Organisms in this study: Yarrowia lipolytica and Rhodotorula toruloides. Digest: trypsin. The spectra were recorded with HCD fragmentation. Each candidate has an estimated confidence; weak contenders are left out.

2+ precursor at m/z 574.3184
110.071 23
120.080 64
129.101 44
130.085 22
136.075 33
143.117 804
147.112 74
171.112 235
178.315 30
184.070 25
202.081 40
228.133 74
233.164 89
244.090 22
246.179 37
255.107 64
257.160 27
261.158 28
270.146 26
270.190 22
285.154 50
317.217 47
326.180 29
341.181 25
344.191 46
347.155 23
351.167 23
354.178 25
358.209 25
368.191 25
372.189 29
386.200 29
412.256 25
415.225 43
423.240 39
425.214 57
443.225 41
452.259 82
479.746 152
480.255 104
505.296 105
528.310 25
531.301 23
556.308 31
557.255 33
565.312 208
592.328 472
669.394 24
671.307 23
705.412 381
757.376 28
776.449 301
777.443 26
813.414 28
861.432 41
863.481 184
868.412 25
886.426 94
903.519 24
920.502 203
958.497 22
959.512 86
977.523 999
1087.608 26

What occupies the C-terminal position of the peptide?
Lysine [K].

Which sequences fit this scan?
GLGGSALSSTAVK (prob. 99%)

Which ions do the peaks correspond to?
129.101 is y1-H2O | 130.085 is y1-NH3 | 143.117 is a2 | 147.112 is y1 | 171.112 is b2 | 184.070 is internal-GGS-H2O | 202.081 is internal-GGS | 228.133 is b3 | 246.179 is y2 | 257.160 is a4 | 285.154 is b4 | 317.217 is y3 | 344.191 is a5 | 347.155 is internal-SSTA | 354.178 is b5-H2O | 372.189 is b5 | 415.225 is a6 | 423.240 is y9-H2O^2 | 425.214 is b6-H2O | 443.225 is b6 | 480.255 is y11-H2O^2 | 505.296 is y5 | 528.310 is a7 | 556.308 is b7 | 565.312 is precursor-H2O^2 | 592.328 is y6 | 705.412 is y7 | 776.449 is y8 | 813.414 is b10-H2O | 863.481 is y9 | 920.502 is y10 | 959.512 is y11-H2O | 977.523 is y11

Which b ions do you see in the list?
b2, b3, b4, b5, b6 and b7.

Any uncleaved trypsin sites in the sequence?
The peptide contains none.